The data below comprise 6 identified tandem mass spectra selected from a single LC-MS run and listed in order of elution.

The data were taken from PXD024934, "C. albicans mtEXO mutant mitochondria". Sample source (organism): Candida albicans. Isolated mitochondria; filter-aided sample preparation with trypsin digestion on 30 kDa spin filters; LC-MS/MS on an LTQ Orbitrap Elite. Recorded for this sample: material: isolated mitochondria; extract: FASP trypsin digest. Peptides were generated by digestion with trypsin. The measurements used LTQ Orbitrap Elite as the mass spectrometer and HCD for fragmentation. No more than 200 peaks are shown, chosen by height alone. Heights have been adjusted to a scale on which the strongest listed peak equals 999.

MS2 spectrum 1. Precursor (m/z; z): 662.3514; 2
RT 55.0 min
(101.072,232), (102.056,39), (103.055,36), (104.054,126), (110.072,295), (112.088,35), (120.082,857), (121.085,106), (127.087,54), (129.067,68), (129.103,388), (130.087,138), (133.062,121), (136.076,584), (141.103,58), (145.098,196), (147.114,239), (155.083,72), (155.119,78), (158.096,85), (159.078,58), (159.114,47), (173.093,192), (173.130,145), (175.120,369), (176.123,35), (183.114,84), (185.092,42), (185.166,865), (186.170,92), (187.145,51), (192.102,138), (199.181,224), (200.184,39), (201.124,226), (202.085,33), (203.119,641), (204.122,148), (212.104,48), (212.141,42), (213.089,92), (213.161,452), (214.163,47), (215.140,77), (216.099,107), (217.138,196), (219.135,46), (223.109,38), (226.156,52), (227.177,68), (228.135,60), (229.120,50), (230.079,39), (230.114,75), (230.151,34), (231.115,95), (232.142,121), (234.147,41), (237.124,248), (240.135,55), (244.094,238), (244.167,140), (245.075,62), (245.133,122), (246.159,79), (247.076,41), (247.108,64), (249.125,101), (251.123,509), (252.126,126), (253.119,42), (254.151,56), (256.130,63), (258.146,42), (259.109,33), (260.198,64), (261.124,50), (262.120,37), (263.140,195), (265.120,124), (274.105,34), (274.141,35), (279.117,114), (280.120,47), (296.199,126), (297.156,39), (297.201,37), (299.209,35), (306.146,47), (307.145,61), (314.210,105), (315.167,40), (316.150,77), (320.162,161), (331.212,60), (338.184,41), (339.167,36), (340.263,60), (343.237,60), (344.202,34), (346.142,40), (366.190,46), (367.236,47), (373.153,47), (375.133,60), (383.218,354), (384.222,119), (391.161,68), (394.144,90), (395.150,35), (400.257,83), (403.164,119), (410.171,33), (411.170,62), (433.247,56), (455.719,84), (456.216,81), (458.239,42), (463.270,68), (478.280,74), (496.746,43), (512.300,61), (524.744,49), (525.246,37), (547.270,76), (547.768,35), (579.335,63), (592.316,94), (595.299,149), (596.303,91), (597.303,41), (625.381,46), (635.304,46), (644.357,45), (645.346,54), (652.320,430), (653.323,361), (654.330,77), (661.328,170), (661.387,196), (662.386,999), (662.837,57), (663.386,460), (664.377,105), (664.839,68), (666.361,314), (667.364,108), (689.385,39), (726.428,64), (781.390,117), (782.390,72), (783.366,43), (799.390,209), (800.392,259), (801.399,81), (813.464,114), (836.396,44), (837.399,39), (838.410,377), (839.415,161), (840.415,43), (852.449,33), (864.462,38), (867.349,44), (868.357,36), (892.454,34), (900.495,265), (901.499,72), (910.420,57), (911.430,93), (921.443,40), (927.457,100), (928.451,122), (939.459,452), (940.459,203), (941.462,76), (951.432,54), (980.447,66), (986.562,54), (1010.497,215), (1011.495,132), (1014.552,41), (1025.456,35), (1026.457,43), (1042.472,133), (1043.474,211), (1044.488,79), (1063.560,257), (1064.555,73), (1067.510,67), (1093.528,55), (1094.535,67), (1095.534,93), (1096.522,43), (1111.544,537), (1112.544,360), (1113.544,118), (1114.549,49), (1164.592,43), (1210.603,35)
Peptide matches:
1) IVTATGDSTFVGR (confidence 99%)
Modified residues: none
Precursor neutral mass: 1322.688 Da
Cleavage: one end was not made by the enzyme
Peak identities:
ion	m/z
imm. R-NH3	112.09
imm. F	120.08
imm. F 13C	121.09
y1-NH3	158.10
y1	175.12
y1 13C	176.12
a2	185.17
a2 13C	186.17
internal ATG-H2O	212.10
b2	213.16
b2 13C	214.16
internal ATG	230.11
y2	232.14
internal TAT-H2O	256.13
internal TGD	274.11
internal TAT	274.14
b3-H2O	296.20
b3-H2O 13C	297.20
b3	314.21
y3	331.21
b4-H2O	367.24
y4	478.28
y10-H2O++	496.75
y11-H2O++	547.27
y11-H2O++ 13C	547.77
y6	666.36
y6 13C	667.36
y7	781.39
y7 13C	782.39
y8	838.41
y8 13C	839.42
y8 13C2	840.42
y9-H2O	921.44
y9	939.46
y9 13C	940.46
y9 13C2	941.46
y10	1010.50
y10 13C	1011.50
y11-H2O	1093.53
y11-H2O 13C	1094.54
y11	1111.54
y11 13C	1112.54
y11 13C2	1113.54
y11 13C3	1114.55
y12	1210.60

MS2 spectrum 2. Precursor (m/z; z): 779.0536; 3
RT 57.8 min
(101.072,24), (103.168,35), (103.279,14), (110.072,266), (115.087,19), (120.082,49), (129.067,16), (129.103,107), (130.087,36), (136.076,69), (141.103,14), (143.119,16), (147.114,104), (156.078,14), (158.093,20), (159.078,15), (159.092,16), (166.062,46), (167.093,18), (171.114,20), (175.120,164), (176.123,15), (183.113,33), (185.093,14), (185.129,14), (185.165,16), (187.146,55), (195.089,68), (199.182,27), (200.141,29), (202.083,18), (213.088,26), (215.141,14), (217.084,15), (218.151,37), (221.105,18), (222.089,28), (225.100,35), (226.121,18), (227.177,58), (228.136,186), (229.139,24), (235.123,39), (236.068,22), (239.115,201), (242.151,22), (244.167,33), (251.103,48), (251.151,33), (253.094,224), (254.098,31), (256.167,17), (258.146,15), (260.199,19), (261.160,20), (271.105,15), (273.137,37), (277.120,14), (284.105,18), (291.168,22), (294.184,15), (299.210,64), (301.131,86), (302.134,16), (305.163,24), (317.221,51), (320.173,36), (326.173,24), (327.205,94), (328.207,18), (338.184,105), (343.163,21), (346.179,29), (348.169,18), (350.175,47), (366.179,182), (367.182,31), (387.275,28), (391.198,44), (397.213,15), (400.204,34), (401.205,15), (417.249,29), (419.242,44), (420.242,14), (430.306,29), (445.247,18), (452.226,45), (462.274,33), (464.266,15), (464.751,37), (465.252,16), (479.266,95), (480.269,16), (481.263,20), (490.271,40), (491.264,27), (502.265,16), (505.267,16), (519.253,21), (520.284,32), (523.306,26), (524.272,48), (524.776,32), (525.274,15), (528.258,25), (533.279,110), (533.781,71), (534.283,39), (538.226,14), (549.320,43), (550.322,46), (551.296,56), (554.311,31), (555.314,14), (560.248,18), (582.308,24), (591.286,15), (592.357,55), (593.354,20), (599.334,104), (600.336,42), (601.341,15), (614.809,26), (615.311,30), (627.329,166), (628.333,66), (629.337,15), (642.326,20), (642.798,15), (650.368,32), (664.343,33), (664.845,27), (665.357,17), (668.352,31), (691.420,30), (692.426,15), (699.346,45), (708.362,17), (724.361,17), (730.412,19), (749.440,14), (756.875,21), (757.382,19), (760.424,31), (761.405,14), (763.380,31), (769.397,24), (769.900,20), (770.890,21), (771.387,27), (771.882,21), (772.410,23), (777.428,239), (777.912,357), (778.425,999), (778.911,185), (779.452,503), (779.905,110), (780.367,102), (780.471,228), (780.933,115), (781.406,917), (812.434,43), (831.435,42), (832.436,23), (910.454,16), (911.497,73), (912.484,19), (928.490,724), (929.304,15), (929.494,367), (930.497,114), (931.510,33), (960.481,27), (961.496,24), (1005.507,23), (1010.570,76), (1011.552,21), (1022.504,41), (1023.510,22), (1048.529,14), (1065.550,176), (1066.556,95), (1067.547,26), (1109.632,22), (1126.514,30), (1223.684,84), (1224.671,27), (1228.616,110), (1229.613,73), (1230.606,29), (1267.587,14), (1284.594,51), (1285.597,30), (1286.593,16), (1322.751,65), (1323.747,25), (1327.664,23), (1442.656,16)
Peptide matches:
1) DHLLIVSNSAGTDDDINHAQAK via the M+1 peak (confidence 98%)
Modified residues: none
Precursor neutral mass: 2334.139 Da (M+1 peak)
Peak identities:
ion	m/z
imm. Q	101.07
imm. H	110.07
y1-H2O	129.10
y1-NH3	130.09
y1	147.11
y2-H2O	200.14
y2	218.15
a2	225.10
b2	253.09
b2 13C	254.10
y6-NH3++	326.17
a3	338.18
b3-H2O	348.17
b3	366.18
b3 13C	367.18
y4	417.25
b4	479.27
b4 13C	480.27
b9-H2O++	481.26
b9++	490.27
y5	554.31
y5 13C	555.31
b5	592.36
y12++	642.80
y6	668.35
b6	691.42
b6 13C	692.43
y10	1126.51
y12	1284.59
y12 13C	1285.60
y12 13C2	1286.59
y14	1442.66

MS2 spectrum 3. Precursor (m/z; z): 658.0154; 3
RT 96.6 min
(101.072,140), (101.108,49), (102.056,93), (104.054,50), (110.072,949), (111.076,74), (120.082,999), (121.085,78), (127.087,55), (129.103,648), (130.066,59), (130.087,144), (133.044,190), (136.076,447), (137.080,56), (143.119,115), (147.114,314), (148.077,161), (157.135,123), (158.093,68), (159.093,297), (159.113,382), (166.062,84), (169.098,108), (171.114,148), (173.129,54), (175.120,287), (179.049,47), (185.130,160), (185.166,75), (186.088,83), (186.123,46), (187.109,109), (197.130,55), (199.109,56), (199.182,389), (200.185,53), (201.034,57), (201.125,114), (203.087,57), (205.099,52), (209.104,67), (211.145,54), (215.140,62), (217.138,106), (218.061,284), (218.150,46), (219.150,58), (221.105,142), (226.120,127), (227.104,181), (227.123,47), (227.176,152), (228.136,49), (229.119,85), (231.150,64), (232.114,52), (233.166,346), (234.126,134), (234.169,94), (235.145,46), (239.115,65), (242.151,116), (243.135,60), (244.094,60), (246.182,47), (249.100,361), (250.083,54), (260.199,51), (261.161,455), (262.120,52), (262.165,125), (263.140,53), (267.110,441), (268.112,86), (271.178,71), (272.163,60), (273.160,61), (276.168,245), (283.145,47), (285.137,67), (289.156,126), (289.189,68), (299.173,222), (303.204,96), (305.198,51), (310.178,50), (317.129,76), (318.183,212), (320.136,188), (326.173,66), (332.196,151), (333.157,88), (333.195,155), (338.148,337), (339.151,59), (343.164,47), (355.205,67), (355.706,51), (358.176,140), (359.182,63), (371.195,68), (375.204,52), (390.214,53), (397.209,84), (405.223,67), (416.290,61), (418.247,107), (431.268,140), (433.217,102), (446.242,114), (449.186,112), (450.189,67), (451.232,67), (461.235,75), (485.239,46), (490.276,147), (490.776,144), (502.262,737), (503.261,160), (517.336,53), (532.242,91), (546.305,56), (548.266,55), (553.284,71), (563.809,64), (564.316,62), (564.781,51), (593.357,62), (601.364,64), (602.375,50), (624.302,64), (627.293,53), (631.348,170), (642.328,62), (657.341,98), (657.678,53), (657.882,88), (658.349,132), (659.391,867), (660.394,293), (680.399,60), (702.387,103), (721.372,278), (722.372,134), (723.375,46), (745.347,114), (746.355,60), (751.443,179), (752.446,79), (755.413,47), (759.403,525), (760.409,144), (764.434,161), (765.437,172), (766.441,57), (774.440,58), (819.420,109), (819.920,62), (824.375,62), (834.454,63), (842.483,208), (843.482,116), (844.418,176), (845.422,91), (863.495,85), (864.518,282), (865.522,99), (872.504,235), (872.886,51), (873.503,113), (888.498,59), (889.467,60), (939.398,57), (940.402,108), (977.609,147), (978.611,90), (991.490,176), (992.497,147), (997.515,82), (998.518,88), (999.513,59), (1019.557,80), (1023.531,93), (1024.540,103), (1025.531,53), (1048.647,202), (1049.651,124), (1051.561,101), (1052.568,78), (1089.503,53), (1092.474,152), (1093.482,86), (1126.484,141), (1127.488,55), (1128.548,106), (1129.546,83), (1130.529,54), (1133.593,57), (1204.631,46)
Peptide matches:
1) KGFPEVALHFVQDPETR via the M+2 peak (confidence 99%)
Modified residues: none
Precursor neutral mass: 1971.024 Da (M+2 peak)
Peak identities:
ion	m/z
imm. Q	101.07
a1	101.11
imm. E	102.06
imm. H	110.07
imm. H 13C	111.08
imm. F	120.08
imm. F 13C	121.09
y1-NH3	158.09
b2-NH3	169.10
y1	175.12
b2	186.12
y2	276.17
a3	305.20
internal PEV	326.17
b3	333.20
internal VQD	343.16
internal FVQ	375.20
internal PEVA	397.21
y4-NH3	485.24
b9++	490.28
b9++ 13C	490.78
y4	502.26
y4 13C	503.26
b10++	563.81
b10++ 13C	564.32
y9++	564.78
precursor+++	657.34
precursor+++ 13C	657.68
y6	745.35
y6 13C	746.36
y14++	819.42
y14++ 13C	819.92
b8	842.48
b8 13C	843.48
y7	844.42
y7 13C	845.42
y8	991.49
y8 13C	992.50
y9	1128.55
y9 13C	1129.55

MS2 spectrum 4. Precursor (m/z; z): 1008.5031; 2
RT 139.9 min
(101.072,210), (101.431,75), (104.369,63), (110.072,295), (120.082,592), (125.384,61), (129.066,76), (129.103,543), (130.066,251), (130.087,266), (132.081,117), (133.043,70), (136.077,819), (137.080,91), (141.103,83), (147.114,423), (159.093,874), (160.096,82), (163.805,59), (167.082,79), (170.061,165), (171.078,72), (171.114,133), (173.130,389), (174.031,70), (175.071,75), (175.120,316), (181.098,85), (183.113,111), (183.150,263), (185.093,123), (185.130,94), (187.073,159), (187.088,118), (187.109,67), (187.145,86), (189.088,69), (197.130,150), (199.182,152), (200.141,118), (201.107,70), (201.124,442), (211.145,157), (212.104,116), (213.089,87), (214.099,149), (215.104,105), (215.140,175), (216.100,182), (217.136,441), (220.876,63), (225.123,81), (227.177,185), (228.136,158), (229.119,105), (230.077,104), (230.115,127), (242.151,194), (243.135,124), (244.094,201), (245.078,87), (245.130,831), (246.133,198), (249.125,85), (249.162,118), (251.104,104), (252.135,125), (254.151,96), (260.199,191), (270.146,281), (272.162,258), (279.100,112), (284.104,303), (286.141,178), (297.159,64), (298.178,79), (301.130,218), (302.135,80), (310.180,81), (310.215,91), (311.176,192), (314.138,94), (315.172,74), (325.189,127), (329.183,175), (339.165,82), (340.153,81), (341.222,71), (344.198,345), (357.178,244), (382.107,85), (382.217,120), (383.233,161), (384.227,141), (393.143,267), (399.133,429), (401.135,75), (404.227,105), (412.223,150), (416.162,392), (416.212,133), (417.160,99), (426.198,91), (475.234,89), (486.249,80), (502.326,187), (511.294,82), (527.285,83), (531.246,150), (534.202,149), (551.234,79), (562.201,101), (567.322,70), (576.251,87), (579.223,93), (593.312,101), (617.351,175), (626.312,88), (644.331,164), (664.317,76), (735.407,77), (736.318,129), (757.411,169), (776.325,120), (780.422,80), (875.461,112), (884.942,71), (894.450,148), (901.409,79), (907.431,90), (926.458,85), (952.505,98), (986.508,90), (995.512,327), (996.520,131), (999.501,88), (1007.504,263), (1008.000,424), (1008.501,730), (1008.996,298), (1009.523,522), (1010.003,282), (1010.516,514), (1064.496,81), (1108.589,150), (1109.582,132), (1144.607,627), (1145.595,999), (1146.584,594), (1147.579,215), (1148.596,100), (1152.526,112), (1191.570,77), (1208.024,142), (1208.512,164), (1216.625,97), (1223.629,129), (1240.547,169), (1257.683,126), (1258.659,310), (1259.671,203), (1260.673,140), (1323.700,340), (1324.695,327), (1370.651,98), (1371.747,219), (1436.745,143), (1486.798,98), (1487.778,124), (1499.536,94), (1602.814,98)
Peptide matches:
1) WNDYLTNLTNYDEIIK via the M+1 peak (confidence 98%)
Modified residues: none
Precursor neutral mass: 2014.992 Da (M+1 peak)
Peak identities:
ion	m/z
y1-H2O	129.10
y1-NH3	130.09
imm. Y	136.08
imm. Y 13C	137.08
y1	147.11
imm. W	159.09
imm. W 13C	160.10
y2	260.20
b2-NH3	284.10
b2	301.13
b2 13C	302.14
internal LTN-H2O	311.18
internal LTN	329.18
internal NDY	393.14
b3-NH3	399.13
b3	416.16
y4	502.33
b4-NH3	562.20
b4	579.22
y5	617.35
b6-NH3	776.33
y6	780.42
y7	894.45
y8	995.51
y8 13C	996.52
precursor-NH3++	999.50
precursor++	1008.00
precursor++ 13C	1008.50
precursor++ 13C2	1009.00
y9	1108.59
y11	1323.70
y11 13C	1324.70
y12	1436.75

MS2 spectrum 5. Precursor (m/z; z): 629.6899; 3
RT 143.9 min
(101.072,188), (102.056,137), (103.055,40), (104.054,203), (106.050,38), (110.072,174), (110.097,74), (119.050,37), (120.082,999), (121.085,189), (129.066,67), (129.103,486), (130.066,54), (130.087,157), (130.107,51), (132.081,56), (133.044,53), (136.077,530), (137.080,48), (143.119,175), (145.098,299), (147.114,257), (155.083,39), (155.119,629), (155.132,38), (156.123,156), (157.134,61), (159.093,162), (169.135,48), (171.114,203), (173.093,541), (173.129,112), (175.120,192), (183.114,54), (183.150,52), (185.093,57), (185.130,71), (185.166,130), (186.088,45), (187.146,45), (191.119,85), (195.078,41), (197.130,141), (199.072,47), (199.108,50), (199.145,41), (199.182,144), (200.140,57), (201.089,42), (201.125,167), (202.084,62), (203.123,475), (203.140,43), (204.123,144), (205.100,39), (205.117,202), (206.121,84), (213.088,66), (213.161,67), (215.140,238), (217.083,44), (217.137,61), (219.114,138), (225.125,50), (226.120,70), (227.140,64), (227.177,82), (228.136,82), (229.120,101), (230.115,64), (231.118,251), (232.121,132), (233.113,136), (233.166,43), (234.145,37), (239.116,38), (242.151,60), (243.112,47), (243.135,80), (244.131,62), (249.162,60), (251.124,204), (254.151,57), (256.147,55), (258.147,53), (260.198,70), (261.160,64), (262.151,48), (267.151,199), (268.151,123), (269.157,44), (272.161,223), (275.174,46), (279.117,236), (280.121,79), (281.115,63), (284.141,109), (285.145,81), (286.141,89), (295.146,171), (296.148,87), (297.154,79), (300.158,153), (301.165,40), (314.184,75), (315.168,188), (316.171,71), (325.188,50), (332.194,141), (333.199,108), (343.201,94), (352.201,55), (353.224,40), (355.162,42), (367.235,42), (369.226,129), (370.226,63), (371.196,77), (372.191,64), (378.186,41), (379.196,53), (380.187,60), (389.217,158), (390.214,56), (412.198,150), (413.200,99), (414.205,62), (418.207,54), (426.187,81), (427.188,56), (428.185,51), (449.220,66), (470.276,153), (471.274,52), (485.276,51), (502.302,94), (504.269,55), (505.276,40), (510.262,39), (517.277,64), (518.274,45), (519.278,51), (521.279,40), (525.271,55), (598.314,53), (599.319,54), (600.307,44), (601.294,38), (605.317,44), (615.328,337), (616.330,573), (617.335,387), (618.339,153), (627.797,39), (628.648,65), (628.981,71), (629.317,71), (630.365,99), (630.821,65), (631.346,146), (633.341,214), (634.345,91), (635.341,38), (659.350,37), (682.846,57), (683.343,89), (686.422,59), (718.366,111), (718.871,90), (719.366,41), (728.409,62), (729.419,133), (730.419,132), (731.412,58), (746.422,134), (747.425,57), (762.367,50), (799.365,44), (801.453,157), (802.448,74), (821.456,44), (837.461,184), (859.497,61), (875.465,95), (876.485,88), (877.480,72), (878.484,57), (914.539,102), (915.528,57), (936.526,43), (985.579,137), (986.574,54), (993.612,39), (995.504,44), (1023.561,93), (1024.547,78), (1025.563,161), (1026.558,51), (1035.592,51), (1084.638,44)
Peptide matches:
1) NSLIQQTELLLYTPPR via the M+1 peak (confidence 90%)
Modified residues: none
Precursor neutral mass: 1886.048 Da (M+1 peak)
Peak identities:
ion	m/z
imm. Q	101.07
imm. E	102.06
imm. Y	136.08
imm. Y 13C	137.08
y1	175.12
b2	202.08
b3	315.17
b3 13C	316.17
y3-NH3	352.20
y3	369.23
y3 13C	370.23
y4	470.28
y5-H2O	615.33
y5-H2O 13C	616.33
y5-H2O 13C2	617.34
y5-H2O 13C3	618.34
y5	633.34
y5 13C	634.35
y6-H2O	728.41
y6	746.42
y6 13C	747.43
y7	859.50

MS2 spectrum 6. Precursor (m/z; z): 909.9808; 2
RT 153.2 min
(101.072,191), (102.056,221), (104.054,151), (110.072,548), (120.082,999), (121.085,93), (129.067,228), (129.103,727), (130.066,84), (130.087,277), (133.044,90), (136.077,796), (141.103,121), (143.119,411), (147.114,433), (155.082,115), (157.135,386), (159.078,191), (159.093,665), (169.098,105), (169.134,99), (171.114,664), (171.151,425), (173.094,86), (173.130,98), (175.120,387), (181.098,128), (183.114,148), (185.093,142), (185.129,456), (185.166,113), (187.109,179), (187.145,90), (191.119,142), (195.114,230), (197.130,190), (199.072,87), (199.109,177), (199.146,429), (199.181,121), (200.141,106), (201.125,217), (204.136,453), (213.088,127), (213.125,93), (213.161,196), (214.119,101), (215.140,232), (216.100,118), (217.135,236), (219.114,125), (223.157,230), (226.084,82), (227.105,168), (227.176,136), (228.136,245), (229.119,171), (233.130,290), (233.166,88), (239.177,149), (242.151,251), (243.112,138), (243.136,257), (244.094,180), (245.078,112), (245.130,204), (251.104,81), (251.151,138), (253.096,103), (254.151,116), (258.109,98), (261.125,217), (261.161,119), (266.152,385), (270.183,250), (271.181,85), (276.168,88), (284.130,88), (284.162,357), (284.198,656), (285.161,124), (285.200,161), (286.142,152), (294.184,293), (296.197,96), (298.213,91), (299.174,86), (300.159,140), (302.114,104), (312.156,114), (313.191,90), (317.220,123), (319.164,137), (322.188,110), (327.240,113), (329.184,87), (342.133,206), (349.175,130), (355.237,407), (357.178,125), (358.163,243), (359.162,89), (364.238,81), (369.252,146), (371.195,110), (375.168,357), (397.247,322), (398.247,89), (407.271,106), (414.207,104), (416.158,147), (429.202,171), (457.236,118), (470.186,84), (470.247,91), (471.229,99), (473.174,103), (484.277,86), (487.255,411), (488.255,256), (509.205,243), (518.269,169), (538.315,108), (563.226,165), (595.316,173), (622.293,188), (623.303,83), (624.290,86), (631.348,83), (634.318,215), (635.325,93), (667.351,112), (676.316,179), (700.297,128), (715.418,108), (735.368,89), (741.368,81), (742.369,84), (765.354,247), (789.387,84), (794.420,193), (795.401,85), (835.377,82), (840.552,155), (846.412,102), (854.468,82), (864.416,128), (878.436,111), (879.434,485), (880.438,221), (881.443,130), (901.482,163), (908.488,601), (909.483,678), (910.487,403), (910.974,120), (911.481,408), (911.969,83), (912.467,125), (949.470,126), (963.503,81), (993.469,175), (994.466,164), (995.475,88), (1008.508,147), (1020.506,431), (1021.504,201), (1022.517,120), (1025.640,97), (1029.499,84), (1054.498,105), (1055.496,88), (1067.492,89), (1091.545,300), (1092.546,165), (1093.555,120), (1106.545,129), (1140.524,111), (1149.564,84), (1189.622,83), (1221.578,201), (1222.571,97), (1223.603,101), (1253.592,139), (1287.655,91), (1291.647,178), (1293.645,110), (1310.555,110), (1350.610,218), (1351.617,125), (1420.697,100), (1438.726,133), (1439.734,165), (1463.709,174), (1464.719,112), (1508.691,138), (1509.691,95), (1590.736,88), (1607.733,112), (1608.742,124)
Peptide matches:
1) GIIALEDINPDEMIFK via the M+1 peak (confidence 99%)
Modified residues: none
Precursor neutral mass: 1817.947 Da (M+1 peak)
Peak identities:
ion	m/z
imm. E	102.06
imm. M	104.05
imm. F	120.08
imm. F 13C	121.09
y1-H2O	129.10
y1-NH3	130.09
a2	143.12
y1	147.11
b2	171.11
b3	284.20
b3 13C	285.20
y2	294.18
internal IIA	298.21
a4	327.24
internal PDE	342.13
b4	355.24
internal LED	358.16
y3	407.27
internal ALED	429.20
internal PDEM	473.17
y4	538.32
y5	667.35
y6-NH3	765.35
y7	879.43
y7 13C	880.44
y7 13C2	881.44
precursor++	909.48
y8	993.47
y8 13C	994.47
y8 13C2	995.48
y9	1106.55
y10	1221.58
y10 13C	1222.57
y11	1350.61
y11 13C	1351.62
y12	1463.71
y12 13C	1464.72